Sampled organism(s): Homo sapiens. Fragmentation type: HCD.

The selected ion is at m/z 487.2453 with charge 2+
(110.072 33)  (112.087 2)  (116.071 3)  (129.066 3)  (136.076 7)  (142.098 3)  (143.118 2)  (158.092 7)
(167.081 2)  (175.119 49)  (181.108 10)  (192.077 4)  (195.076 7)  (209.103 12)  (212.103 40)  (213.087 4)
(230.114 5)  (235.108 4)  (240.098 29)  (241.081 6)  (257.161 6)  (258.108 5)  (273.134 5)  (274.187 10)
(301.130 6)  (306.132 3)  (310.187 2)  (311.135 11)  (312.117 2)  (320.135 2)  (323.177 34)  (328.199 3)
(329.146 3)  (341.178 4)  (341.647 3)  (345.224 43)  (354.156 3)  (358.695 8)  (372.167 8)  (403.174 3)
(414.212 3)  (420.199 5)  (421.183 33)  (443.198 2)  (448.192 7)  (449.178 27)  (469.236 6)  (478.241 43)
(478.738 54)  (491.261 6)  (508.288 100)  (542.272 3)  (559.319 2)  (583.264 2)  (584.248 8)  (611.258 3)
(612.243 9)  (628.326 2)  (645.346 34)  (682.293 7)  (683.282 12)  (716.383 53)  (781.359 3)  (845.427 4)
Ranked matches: {"QEAHYAVR": "99%"}
Mods: none | Elemental formula: C42H64N14O13 | Mass error: -1.7 ppm | Intensity explained: 76% | Bond coverage: 7 of 7 | Protein: GTPase IMAP family member 4 (GIMAP4, Q9NUV9) | Residues: 286-293 | Taxon: Homo sapiens | Observed mass: 972.476 Da
Annotated peaks:
(110.072 33)[imm H]  (112.087 2)[imm R-NH3]  (116.071 3)[?]  (129.066 3)[?]  (136.076 7)[imm Y]  (142.098 3)[?]  (143.118 2)[?]  (158.092 7)[y1-NH3]
(167.081 2)[?]  (175.119 49)[y1]  (181.108 10)[int AH-CO]  (192.077 4)[?]  (195.076 7)[?]  (209.103 12)[int AH]  (212.103 40)[?]  (213.087 4)[?]
(230.114 5)[a2]  (235.108 4)[int YA]  (240.098 29)[b2-H2O]  (241.081 6)[b2-NH3]  (257.161 6)[y2-NH3]  (258.108 5)[b2]  (273.134 5)[int HY-CO]  (274.187 10)[y2]
(301.130 6)[int HY]  (306.132 3)[b5-H2O^2+]  (310.187 2)[?]  (311.135 11)[b3-H2O]  (312.117 2)[b3-NH3]  (320.135 2)[?]  (323.177 34)[y5^2+]  (328.199 3)[y3-NH3]
(329.146 3)[b3]  (341.178 4)[?]  (341.647 3)[b6-H2O^2+]  (345.224 43)[y3]  (354.156 3)[?]  (358.695 8)[y6^2+]  (372.167 8)[int AHY]  (403.174 3)[?]
(414.212 3)[y7-H2O^2+]  (420.199 5)[?]  (421.183 33)[?]  (443.198 2)[?]  (448.192 7)[b4-H2O]  (449.178 27)[b4-NH3]  (469.236 6)[?]  (478.241 43)[p-H2O^2+]
(478.738 54)[?]  (491.261 6)[y4-NH3]  (508.288 100)[y4]  (542.272 3)[?]  (559.319 2)[?]  (583.264 2)[?]  (584.248 8)[?]  (611.258 3)[b5-H2O]
(612.243 9)[b5-NH3]  (628.326 2)[y5-NH3]  (645.346 34)[y5]  (682.293 7)[b6-H2O]  (683.282 12)[b6-NH3]  (716.383 53)[y6]  (781.359 3)[b7-H2O]  (845.427 4)[y7]